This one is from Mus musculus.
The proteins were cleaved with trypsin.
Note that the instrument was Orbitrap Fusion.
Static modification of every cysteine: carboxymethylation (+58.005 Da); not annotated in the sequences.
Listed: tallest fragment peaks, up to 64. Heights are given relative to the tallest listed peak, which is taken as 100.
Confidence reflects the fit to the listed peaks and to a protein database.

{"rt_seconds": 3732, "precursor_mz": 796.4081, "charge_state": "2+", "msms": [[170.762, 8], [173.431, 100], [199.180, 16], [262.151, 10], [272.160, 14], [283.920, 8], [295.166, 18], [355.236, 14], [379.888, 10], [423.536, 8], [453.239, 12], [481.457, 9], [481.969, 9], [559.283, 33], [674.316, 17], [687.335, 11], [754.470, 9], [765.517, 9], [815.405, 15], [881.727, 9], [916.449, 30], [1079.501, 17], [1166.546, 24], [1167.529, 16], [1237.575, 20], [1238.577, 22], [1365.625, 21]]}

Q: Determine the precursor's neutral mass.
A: 1590.802 Da. Working: subtract the proton mass 1.00728 from the m/z, then multiply by 2.

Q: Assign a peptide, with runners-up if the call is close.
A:
#1 LIQASYTQQPAESR (99%)

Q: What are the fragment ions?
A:
- 199.18: a2
- 262.15: y2
- 355.24: b3
- 559.28: y5
- 674.32: y12-18^2
- 687.34: y6
- 815.41: y7
- 916.45: y8
- 1079.50: y9
- 1166.55: y10
- 1237.58: y11
- 1238.58: y11 iso1
- 1365.63: y12

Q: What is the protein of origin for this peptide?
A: Basement membrane-specific heparan sulfate proteoglycan core protein (Hspg2, Q05793), residues 1088 to 1101.